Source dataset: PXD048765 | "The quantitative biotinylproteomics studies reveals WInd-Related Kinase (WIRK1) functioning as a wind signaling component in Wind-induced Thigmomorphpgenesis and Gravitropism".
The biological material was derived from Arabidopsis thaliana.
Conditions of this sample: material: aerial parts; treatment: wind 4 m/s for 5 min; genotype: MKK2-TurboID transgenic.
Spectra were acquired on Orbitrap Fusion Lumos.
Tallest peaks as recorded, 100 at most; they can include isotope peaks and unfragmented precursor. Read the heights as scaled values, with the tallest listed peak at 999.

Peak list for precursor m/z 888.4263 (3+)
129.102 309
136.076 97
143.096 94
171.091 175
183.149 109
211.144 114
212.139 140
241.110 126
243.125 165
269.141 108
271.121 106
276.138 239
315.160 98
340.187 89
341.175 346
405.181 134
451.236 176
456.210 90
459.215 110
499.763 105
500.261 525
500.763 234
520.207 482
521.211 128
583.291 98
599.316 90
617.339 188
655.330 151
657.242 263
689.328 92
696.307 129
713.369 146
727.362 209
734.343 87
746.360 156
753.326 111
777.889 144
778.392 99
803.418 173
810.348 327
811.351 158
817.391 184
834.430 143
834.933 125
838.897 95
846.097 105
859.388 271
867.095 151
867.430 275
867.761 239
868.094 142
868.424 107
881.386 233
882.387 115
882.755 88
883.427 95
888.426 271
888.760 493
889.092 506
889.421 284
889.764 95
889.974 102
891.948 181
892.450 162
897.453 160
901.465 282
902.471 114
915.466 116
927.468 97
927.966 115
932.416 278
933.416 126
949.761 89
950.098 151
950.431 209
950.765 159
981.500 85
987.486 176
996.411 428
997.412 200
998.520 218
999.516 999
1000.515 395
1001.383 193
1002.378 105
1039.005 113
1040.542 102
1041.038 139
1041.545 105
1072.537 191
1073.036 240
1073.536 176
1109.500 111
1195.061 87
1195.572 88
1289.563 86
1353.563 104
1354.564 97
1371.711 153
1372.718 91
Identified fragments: 696.307 -> y6, 753.326 -> y7, 810.348 -> y8, 881.386 -> y9, 996.411 -> y10, 1109.500 -> y11, 1353.563 -> y13, 838.897 -> y16 2+, 1072.537 -> y20 2+, 276.138 -> b2, 405.181 -> b3, 520.207 -> b4, 859.388 -> b7, 987.486 -> b8, 599.316 -> b10 2+, 713.369 -> b12 2+, 777.889 -> b13 2+, 834.430 -> b14 2+, 891.948 -> b15 2+, 927.468 -> b16 2+, 129.102 -> y1-H2O, 689.328 -> y7-CH4SO, 746.360 -> y8-CH4SO, 817.391 -> y9-CH4SO, 932.416 -> y10-CH4SO, 1289.563 -> y13-CH4SO, 1040.542 -> y20-CH4SO 2+, 212.139 -> b2-CH4SO, 456.210 -> b4-CH4SO, 883.427 -> b15-NH3 2+, 867.095 -> precursor-CH4SO 3+, 882.755 -> precursor-NH3 3+, 888.426 -> precursor 3+, 340.187 -> internal PEL, 521.211 -> b4 M+1, 778.392 -> b13 2+ M+1, 811.351 -> y8 M+1, 834.933 -> b14 2+ M+1, 867.430 -> precursor-CH4SO 3+ M+1, 867.761 -> precursor-CH4SO 3+ M+2, 868.094 -> precursor-CH4SO 3+ M+3, 882.387 -> y9 M+1, 888.760 -> precursor 3+ M+1, 889.092 -> precursor 3+ M+2, 889.421 -> precursor 3+ M+3, 892.450 -> b15 2+ M+1, 927.966 -> b16 2+ M+1, 933.416 -> y10-CH4SO M+1, 997.412 -> y10 M+1, 1041.038 -> y20-CH4SO 2+ M+1, 1041.545 -> y20-CH4SO 2+ M+2, 1073.036 -> y20 2+ M+1, 1073.536 -> y20 2+ M+2, 1354.564 -> y13 M+1
Top hit: M(+15.99)KEDPELKPILDEIDAGGPSAM(+15.99)M(+15.99)K
How sure: near certain
Modified residues: oxidation on M1, oxidation on M22 and oxidation on M23 | Calculated monoisotopic mass: 2662.2540 Da | Cleavages seen: 14 of 23 | Source protein: Ankyrin repeat domain-containing protein 2A (AKR2A, Q9SAR5) | Species: Arabidopsis thaliana | Observed mass: 2662.257 Da